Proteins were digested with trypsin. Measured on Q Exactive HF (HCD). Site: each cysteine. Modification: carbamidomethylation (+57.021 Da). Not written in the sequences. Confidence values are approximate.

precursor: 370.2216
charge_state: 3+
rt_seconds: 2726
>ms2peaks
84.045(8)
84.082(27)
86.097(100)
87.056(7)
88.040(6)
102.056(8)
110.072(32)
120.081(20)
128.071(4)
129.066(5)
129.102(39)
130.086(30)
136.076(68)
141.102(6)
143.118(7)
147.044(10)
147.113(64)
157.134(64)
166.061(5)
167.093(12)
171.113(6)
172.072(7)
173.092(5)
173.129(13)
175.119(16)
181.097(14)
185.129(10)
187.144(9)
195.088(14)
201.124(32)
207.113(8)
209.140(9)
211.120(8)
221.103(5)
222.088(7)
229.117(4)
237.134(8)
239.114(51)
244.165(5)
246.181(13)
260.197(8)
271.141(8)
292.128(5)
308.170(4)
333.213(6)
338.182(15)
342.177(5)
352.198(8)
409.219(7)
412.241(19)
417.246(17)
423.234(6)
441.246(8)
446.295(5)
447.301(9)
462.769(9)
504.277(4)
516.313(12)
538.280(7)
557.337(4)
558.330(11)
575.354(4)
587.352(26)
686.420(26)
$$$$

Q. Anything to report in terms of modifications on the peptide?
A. No reportable modification.

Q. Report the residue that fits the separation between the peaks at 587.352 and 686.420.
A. The gap equals 99.068 and corresponds to valine (V), which has a residue mass of 99.068.

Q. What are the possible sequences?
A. ALTHVAVGNVK (0.99)

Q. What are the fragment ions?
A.
| m/z | ion |
|---|---|
| 84.08 | imm. K-NH3 |
| 86.10 | imm. L/I |
| 87.06 | imm. N |
| 110.07 | imm. H |
| 129.10 | y1-H2O |
| 130.09 | y1-NH3 |
| 143.12 | VA-CO internal |
| 147.11 | y1 |
| 157.13 | a2 |
| 171.11 | VA internal |
| 172.07 | GN internal |
| 185.13 | b2 |
| 209.14 | HV-CO internal |
| 211.12 | TH-CO internal |
| 221.10 | TH-H2O internal |
| 237.13 | HV internal |
| 239.11 | TH internal |
| 246.18 | y2 |
| 271.14 | VGN internal |
| 308.17 | HVA internal |
| 338.18 | THV internal |
| 342.18 | AVGN internal |
| 352.20 | LTH internal |
| 409.22 | THVA internal |
| 412.24 | y8 2+ |
| 417.25 | y4 |
| 423.23 | b4 |
| 462.77 | y9 2+ |
| 516.31 | y5 |
| 587.35 | y6 |
| 686.42 | y7 |

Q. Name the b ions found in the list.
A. b2 and b4.

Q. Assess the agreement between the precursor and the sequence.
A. Referenced to the computed m/z of 370.2206, the error is +2.6 ppm.